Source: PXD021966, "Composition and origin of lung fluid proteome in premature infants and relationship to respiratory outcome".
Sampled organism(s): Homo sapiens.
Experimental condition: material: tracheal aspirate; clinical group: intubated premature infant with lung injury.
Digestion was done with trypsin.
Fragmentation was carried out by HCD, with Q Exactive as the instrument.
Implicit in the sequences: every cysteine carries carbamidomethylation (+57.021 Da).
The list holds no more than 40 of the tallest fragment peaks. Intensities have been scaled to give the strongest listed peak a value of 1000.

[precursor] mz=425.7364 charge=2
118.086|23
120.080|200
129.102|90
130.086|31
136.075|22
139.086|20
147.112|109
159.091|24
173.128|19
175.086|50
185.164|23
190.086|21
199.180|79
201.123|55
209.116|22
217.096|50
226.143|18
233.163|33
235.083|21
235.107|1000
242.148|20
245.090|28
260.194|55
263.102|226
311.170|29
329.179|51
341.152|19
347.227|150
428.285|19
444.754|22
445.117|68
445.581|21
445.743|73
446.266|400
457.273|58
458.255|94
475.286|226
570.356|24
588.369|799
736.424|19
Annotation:
147.112,y(1)
260.194,y(2)
347.227,y(3)
475.286,y(4)
588.369,y(5)
263.102,b(2)
129.102,y(1)-H2O
130.086,y(1)-NH3
457.273,y(4)-H2O
458.255,y(4)-NH3
570.356,y(5)-H2O
245.090,b(2)-H2O
235.107,a(2)
173.128,internal-SL-CO
201.123,internal-SL
242.148,internal-LQ
311.170,internal-LQS-H2O
329.179,internal-LQS
120.080,immonium F
Candidates, best first:
  DFLQSLK: 99%
Molecular formula: C39H63N9O12 | Error: -1.6 ppm | Matched intensity: 76% | Backbone bonds with an ion: 5 of 6 | Protein: Alpha-2-antiplasmin (SERPINF2, P08697) | Protein positions: 455-461 | Species: Homo sapiens | Observed mass: 849.458 Da | Order not shown by the fragments: D1-F2